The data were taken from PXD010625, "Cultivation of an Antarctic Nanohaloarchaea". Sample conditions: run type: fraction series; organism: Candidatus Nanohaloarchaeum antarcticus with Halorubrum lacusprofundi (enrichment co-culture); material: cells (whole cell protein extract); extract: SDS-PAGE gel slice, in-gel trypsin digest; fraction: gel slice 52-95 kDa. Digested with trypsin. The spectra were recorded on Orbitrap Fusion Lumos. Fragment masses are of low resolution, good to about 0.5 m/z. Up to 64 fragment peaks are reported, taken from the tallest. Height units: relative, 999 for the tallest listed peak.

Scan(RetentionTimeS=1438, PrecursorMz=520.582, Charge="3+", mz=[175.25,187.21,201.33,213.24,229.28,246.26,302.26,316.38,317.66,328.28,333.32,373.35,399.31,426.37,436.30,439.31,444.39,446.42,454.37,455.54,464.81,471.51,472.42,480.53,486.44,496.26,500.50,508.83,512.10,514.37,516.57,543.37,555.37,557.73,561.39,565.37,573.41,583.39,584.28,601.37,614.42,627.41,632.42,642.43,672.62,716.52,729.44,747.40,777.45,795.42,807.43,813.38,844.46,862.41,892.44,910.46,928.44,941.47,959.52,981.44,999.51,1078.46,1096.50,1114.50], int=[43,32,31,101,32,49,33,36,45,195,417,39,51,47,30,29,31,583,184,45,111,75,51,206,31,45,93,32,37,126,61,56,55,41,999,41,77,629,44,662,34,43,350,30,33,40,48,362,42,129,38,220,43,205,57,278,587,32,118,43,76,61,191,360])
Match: ESRVEPDDADLSAR (prob. 99%)
Modifications: none
Cleavages seen: 11 of 13
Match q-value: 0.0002
Stretches of unproven order: E1-S2, V4-E5
Ions assigned:
175.25: y1
187.21: b3++
246.26: y2
333.32: y3
373.35: b3
446.42: y4
454.37: b4-H2O
455.54: b4-H2O isotope
464.81: b8++
480.53: y9++
500.50: b9++
543.37: y5-H2O
557.73: b10++
561.39: y5
573.41: a5
583.39: b5-H2O
601.37: b5
632.42: y6
672.62: y12++
729.44: y7-H2O
747.40: y7
795.42: b7-H2O
813.38: b7
844.46: y8-H2O
862.41: y8
910.46: b8-H2O
928.44: b8
941.47: y9-H2O
959.52: y9
999.51: b9
1096.50: b10-H2O
1114.50: b10